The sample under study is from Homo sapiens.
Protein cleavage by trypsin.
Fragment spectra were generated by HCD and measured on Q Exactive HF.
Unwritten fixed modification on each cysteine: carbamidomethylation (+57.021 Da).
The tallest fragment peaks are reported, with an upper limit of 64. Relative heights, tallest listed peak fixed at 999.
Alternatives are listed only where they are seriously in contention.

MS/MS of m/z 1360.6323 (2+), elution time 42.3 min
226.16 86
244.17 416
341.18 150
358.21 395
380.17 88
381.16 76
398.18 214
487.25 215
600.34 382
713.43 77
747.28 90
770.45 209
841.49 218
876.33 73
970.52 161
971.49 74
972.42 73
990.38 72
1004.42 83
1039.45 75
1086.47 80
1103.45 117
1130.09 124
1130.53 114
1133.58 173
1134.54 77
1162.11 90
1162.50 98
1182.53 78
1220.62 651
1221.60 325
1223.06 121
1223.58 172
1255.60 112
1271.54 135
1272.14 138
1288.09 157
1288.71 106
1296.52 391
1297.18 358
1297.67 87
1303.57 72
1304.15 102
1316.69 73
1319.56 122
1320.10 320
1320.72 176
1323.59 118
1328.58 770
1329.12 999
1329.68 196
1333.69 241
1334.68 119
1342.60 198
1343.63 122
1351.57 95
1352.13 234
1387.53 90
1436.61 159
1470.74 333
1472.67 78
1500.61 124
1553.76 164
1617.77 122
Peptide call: NPWSM(ox)DENLM(ox)HISYEAGILENPK
P(correct): 99%
Modified residues: oxidation on M5 and oxidation on M10
Chemical formula: C118H178N30O40S2
Calculated monoisotopic mass: 2719.2258 Da
Error: +8.9 ppm
Cleavages seen: 18 of 22
Taxon: Homo sapiens
Residues the ladder does not order: P2-W3, S4-D6, P22-K23
Ion assignments: 226.16 -> y2-18, 244.17 -> y2, 341.18 -> y3-17, 358.21 -> y3, 380.17 -> b3-18, 381.16 -> b3-17, 398.18 -> b3, 487.25 -> y4, 600.34 -> y5, 713.43 -> y6, 747.28 -> b6, 770.45 -> y7, 841.49 -> y8, 876.33 -> b7, 970.52 -> y9, 990.38 -> b8, 1004.42 -> b17^2, 1039.45 -> b9-64, 1103.45 -> b9, 1133.58 -> y10, 1220.62 -> y11, 1303.57 -> y22^2, 1316.69 -> y12-17, 1333.69 -> y12, 1352.13 -> p-17^2, 1387.53 -> b11, 1470.74 -> y13, 1500.61 -> b12, 1617.77 -> y14